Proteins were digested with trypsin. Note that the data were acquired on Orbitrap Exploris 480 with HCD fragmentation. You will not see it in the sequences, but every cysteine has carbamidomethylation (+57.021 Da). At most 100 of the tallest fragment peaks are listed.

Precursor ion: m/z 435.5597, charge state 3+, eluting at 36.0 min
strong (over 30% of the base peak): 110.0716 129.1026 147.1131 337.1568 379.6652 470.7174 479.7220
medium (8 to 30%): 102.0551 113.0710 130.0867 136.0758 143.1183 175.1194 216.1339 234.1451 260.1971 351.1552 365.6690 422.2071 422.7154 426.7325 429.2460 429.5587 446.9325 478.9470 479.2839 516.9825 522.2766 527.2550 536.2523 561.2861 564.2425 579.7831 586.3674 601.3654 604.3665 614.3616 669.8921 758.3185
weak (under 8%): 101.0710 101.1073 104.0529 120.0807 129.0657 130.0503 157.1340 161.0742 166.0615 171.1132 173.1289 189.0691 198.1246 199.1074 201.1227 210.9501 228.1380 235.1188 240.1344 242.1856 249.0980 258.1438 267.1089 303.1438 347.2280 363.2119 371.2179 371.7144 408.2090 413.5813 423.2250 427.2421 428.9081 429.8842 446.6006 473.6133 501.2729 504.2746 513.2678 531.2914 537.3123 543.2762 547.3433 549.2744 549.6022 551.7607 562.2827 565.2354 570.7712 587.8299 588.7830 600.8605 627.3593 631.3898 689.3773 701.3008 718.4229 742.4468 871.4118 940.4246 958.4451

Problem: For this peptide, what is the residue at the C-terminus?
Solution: Lysine [K].

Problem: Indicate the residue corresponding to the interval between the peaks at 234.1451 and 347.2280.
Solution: The observed gap, 113.0829, agrees with the residue mass of leucine or isoleucine (L/I), 113.0841.

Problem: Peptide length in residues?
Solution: The peptide is 11 residues long.

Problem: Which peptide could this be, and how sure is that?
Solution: YRDEHGISISK
Confidence: near certain, 99%
Other candidates: none

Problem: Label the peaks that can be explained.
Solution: immonium K at 101.11, immonium E at 102.06, immonium H at 110.07, y1-H2O at 129.10, y1-NH3 at 130.09, immonium Y at 136.08, int(GI-CO) at 143.12, y1 at 147.11, int(GI) at 171.11, int(IS-CO) at 173.13, int(IS) at 201.12, y2-H2O at 216.13, y2 at 234.15, int(GIS-H2O) at 240.13, int(EH-H2O) at 249.10, int(GIS) at 258.14, int(EH) at 267.11, b2-NH3 at 303.14, y3 at 347.23, b5++ at 351.16, y7++ at 371.22, b6++ at 379.67, y8-H2O++ at 426.73, precursor-H2O+++ at 429.56, precursor-NH3+++ at 429.88, b8-H2O++ at 470.72, b8++ at 479.72, b9-H2O++ at 527.26, y5 at 547.34, b4 at 564.24, b10-H2O++ at 570.77, b10++ at 579.78, y6-H2O at 586.37, y6 at 604.37, b5 at 701.30, b6 at 758.32, b7 at 871.41, b8-H2O at 940.42, b8 at 958.45

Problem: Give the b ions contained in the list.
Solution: b4, b5, b6, b7, b8 and b10.

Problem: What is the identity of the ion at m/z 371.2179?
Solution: The peak at m/z 371.2179 comes from y7++, that is, the last 7 residues (HGISISK), charge 2+.